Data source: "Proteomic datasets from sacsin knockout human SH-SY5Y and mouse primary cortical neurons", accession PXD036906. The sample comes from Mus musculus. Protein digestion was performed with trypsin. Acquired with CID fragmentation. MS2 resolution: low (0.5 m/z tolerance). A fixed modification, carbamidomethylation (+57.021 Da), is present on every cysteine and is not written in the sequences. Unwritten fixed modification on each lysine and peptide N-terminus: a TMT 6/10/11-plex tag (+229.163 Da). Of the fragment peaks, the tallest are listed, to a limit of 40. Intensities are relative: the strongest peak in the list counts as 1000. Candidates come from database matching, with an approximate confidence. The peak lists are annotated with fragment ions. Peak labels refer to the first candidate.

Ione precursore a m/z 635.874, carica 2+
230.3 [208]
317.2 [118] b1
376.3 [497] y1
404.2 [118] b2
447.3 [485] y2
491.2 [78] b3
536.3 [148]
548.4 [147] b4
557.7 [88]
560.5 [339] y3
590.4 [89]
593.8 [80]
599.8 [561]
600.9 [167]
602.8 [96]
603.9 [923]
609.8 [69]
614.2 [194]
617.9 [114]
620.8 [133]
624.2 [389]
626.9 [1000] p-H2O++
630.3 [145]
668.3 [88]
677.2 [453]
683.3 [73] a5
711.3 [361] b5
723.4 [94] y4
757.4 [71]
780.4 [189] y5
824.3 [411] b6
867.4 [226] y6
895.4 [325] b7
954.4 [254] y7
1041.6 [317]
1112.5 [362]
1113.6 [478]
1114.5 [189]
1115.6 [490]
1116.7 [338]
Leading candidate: SSSGYLAK (0.99)
Explained intensity: 43%
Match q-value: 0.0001
Species: Mus musculus
Measured neutral mass: 1269.733 Da
Order not fixed by the main ion series: none